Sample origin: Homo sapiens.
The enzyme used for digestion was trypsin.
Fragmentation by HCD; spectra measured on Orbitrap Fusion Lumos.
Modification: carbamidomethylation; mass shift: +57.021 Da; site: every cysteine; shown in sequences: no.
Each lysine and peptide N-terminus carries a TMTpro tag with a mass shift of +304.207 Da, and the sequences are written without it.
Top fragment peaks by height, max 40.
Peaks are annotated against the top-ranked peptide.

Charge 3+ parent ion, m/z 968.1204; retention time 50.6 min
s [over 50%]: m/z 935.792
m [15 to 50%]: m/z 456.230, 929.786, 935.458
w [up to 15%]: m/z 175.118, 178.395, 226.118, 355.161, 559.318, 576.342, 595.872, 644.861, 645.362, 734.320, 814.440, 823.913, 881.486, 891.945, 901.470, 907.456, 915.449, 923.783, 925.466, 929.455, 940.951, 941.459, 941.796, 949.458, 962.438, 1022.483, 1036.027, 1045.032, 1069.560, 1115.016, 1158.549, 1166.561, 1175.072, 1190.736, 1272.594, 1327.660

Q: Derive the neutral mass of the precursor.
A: 2901.339 Da, where the mass equals 3 times (m/z − 1.00728).

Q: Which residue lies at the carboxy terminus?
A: Residue: arginine (R).

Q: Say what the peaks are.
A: y1 = 175.118; y4 = 456.230; y6 = 734.320; y8 = 962.438; y10 = 1158.549; y11 = 1272.594; y16++ = 891.945; y17++ = 949.458; b2 = 576.342; y17-NH3++ = 940.951; y20-H3PO4++ = 1115.016; b2-NH3 = 559.318; b3-H3PO4 = 645.362; b5-H3PO4 = 907.456; b6-H3PO4 = 1022.483; b12-H3PO4++ = 823.913; b16-H3PO4++ = 1036.027; b18-H3PO4++ = 1175.072; p-H3PO4+++ = 935.458; p-H3PO4+++ 13C = 935.792; y17-NH3++ 13C = 941.459

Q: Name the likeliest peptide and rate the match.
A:
1) RDS[Phospho]FDDRGPSLNPVLDYDHGSR, probability 99%

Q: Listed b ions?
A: b2.

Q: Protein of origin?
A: Matrin-3 (MATR3, P43243), residues 186 to 207.